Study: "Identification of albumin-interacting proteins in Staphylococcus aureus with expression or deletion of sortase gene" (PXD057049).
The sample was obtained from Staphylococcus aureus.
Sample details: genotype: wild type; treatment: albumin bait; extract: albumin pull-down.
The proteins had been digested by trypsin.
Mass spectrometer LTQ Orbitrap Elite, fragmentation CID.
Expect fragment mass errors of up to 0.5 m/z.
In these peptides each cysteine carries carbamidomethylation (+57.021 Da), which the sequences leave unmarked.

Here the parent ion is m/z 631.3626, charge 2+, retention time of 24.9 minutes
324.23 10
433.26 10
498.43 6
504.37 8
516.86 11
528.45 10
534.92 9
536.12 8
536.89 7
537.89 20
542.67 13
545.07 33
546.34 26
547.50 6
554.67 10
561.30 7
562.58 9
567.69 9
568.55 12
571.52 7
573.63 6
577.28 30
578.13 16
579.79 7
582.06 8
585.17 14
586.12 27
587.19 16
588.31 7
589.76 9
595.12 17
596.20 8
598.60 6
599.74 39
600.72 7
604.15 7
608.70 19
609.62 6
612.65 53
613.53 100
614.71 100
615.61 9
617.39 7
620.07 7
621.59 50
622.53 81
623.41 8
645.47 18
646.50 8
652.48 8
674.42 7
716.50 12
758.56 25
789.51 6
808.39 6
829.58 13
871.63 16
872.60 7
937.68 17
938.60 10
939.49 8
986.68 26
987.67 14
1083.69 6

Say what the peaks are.
- y5, 433.26
- y6, 546.34
- y7, 645.47
- y8, 758.56
- y9, 871.63
- y10, 986.68
- b4, 504.37
- b5, 617.39
- b6, 716.50
- b7, 829.58
- parent-H2O²⁺, 622.53
- y6 iso1, 547.50
- y7 iso1, 646.50
- y9 iso1, 872.60
- y10 iso1, 987.67

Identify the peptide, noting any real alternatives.
* M[+15.9949]KDILVIGATGK (firm, 99%)

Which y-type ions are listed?
y5, y6, y7, y8, y9 and y10.

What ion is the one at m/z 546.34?
Ion: y6. m/z: 546.34. Corresponds to the last 6 residues (IGATGK), charge 1+.

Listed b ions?
b4, b5, b6 and b7.

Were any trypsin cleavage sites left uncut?
missed=1; after K2.